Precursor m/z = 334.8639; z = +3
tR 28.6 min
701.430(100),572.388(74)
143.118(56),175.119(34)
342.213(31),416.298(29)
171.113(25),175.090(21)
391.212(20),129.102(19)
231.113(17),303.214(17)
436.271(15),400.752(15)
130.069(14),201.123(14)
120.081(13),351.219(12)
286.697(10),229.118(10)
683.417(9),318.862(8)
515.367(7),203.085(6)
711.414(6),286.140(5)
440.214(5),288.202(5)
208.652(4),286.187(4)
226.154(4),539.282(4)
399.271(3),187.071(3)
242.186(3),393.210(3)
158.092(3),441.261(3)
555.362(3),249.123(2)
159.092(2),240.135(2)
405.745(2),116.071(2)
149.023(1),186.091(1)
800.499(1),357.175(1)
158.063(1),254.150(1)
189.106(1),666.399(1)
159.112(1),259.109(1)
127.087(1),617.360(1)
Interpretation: MAVEGVLKR
Posterior probability: 0.99
Modifications: none
Molecular formula: C43H79N13O12S
Calculated mass: 1001.5692 Da
Error: +0.7 ppm
Matched intensity: 78%
Source protein: von Willebrand factor A domain-containing protein 8 (VWA8, A3KMH1)
Location: 353-361
Organism: Homo sapiens
Neutral mass: 1001.570 Da
Order not shown by the fragments: none
Labelled peaks: int. AV-CO 143.118; y1-NH3 158.092; int. AV 171.113; a2 175.090; y1 175.119; int. EG 187.071; int. VE-CO 201.123; b2 203.085; y3++ 208.652; int. VE 229.118; int. LK 242.186; int. VEG 286.140; y2-NH3 286.187; y5++ 286.697; y2 303.214; y6-H2O++ 342.213; y6++ 351.219; int. AVEG 357.175; y3-NH3 399.271; y7++ 400.752; y3 416.298; y8++ 436.271; y4 515.367; y5-NH3 555.362; y5 572.388; y6-H2O 683.417; y6 701.430; y7 800.499

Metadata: Source species: Homo sapiens. Enzymatic digestion was performed using trypsin. Fragmentation mode: HCD.